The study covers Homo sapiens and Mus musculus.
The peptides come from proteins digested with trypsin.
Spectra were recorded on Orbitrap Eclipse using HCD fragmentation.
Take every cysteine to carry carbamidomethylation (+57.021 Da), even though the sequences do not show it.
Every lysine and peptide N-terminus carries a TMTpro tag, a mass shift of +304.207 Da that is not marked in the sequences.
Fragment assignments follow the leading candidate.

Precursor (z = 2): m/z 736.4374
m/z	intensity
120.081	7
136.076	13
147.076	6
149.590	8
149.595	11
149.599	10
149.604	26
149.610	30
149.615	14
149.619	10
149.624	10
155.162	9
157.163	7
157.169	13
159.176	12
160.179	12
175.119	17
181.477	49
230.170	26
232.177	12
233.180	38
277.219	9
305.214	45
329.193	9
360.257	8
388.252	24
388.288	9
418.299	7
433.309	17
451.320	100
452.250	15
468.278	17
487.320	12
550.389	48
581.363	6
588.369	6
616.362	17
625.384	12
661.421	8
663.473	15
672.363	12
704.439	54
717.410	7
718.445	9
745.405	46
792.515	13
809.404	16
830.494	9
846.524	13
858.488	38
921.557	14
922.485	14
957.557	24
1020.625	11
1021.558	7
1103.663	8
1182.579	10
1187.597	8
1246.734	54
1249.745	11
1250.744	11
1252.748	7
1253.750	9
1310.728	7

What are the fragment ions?
305.214	intact tag
388.252	y4-NH3++
433.309	y1-H2O+
451.320	y1+
452.250	b1+
487.320	b2-CH4SO+
550.389	y2+
616.362	b3-CH4SO+
663.473	y3+
704.439	prec-CH4SO++
745.405	b4-CH4SO+
792.515	y4+
809.404	b4+
858.488	b5-CH4SO+
921.557	y5+
922.485	b5+
957.557	b6-CH4SO+
1020.625	y6+
1021.558	b6+

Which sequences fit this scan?
M(+15.99)VEEIVK
ID confidence: 99%

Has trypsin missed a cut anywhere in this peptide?
No.

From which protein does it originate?
Fibrinogen gamma chain (Fgg, Q8VCM7, Mus musculus), residues 114 to 120.